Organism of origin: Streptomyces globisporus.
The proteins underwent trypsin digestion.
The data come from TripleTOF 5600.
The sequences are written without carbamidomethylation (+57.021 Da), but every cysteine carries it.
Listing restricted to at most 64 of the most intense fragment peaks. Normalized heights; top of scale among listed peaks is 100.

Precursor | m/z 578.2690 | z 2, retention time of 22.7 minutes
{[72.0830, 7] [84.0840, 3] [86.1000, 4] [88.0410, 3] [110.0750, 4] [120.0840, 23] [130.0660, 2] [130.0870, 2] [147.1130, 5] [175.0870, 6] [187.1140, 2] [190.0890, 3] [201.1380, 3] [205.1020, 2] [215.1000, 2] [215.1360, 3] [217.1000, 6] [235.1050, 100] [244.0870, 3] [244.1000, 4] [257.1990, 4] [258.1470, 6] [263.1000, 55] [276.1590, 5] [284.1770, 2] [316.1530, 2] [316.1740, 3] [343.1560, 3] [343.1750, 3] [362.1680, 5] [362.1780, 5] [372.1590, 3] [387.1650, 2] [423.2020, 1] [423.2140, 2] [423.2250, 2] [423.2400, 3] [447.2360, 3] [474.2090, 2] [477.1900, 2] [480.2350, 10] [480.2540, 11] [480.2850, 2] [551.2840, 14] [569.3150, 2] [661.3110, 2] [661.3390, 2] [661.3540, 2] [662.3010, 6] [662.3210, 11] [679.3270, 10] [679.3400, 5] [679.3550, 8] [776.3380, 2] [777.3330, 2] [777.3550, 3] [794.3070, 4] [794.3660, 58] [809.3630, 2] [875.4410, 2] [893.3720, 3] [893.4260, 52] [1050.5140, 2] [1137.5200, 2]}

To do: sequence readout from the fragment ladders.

The precursor's neutral mass is 1154.523 Da, given m/z 578.2690 and charge 2+.

The y ladder begins at 19.018 (water plus a proton) and is read from the C-terminus:
y1 147.1130: +128.0952 = K
y2 276.1590: +129.0460 = E
y3 423.2250: +147.0660 = F
y4 480.2540: +57.0290 = G
y5 551.2840: +71.0300 = A
y6 679.3400: +128.0560 = Q
y7 794.3660: +115.0260 = D
y8 893.4260: +99.0600 = V
Interval from the last y ion to the full peptide (MH+): 262.10 = a gap that may be D + F (this step gives no order)

b series, reading in from the N-terminus, initial value a proton (1.007):
b2 263.1000: +262.0927 = a gap that may be D + F, or M + M (this step gives no order)
b3 362.1680: +99.0680 = V
b4 477.1900: +115.0220 = D

Partial sequence: {262.0927}VDQAGFEK.

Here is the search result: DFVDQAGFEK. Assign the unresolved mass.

262.0927 = DF (calculated 262.095)
The peptide's calculated mass is 1154.524 Da.

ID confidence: high
Identified fragments:
a2: 235.1050
y7: 794.3660
b2: 263.1000
y8: 893.4260
y5: 551.2840
y4: 480.2540
y6-NH3: 662.3210
immonium V: 72.0830
y2-H2O: 258.1470
y2: 276.1590
y1: 147.1130
b3: 362.1680
y6: 679.3400
a1: 88.0410
y7-NH3: 777.3330
y3: 423.2250
b4: 477.1900
y1-NH3: 130.0870
y8-H2O: 875.4410
y6-H2O: 661.3390